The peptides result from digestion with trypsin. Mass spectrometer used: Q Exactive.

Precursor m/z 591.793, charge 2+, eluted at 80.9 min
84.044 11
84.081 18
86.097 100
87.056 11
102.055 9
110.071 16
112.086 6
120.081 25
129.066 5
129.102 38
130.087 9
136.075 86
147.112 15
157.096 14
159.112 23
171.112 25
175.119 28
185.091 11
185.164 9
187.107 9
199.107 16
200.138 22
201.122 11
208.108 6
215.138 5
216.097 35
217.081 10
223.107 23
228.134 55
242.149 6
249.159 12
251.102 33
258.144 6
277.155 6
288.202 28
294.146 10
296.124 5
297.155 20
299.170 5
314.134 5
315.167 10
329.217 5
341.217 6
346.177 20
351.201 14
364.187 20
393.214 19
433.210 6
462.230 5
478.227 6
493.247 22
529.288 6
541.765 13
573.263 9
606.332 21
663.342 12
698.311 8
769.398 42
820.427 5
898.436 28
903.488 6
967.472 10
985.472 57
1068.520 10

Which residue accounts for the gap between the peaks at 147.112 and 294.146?
The residue mass of methionine (M) with oxidation is 147.035, which matches the gap of 147.034.

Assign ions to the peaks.
147.112 y1, 294.146 y2, 393.214 y3, 297.155 y5++, 820.427 y7, 216.097 b2, 129.102 y1-H2O, 130.087 y1-NH3, 329.217 y3-CH4SO, 903.488 y8-CH4SO, 573.263 b5-NH3, 299.170 internal NLA, 84.044 immonium E-H2O, 84.081 immonium K-NH3, 86.097 immonium L/I, 87.056 immonium N, 102.055 immonium E, 120.081 immonium F

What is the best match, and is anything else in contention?
  TNFNLAEVM(+15.99)K (confidence 0.99)

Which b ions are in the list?
b2.

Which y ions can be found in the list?
y1, y2, y3, y5 and y7.

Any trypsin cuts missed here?
None were missed.